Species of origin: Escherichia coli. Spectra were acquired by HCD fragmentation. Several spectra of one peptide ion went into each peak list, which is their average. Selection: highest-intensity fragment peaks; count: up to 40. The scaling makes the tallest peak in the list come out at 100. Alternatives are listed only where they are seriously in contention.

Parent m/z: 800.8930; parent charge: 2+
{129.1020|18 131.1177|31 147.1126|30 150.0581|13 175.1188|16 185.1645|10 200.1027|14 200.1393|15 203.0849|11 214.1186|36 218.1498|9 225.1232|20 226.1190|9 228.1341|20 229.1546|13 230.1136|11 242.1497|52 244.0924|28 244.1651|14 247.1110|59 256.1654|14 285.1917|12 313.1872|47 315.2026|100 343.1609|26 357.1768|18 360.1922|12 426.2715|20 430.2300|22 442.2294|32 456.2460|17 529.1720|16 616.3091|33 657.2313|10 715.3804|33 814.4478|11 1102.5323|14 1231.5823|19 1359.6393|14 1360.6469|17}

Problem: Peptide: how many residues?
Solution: The peptide is 14 residues long.

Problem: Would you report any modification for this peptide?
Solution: No, none.

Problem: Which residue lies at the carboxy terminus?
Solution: K, lysine.

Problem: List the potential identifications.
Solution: LQQECNAVVWDPAK
How sure: 99%

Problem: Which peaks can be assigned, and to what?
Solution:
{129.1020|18[y1-H2O] 131.1177|31[n/a] 147.1126|30[y1] 150.0581|13[n/a] 175.1188|16[n/a] 185.1645|10[n/a] 200.1027|14[n/a] 200.1393|15[y2-H2O] 203.0849|11[n/a] 214.1186|36[n/a] 218.1498|9[y2] 225.1232|20[b2-NH3] 226.1190|9[n/a] 228.1341|20[n/a] 229.1546|13[n/a] 230.1136|11[n/a] 242.1497|52[b2] 244.0924|28[n/a] 244.1651|14[n/a] 247.1110|59[n/a] 256.1654|14[n/a] 285.1917|12[n/a] 313.1872|47[n/a] 315.2026|100[y3] 343.1609|26[n/a] 357.1768|18[n/a] 360.1922|12[n/a] 426.2715|20[n/a] 430.2300|22[y4] 442.2294|32[n/a] 456.2460|17[n/a] 529.1720|16[n/a] 616.3091|33[y5] 657.2313|10[n/a] 715.3804|33[y6] 814.4478|11[y7] 1102.5323|14[y10] 1231.5823|19[y11] 1359.6393|14[y12] 1360.6469|17[y12 isotope]}

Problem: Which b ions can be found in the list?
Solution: b2.

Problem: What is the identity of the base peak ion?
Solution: The ion observed at m/z 315.2026 is y3. It represents the last 3 residues (PAK), charge 1+.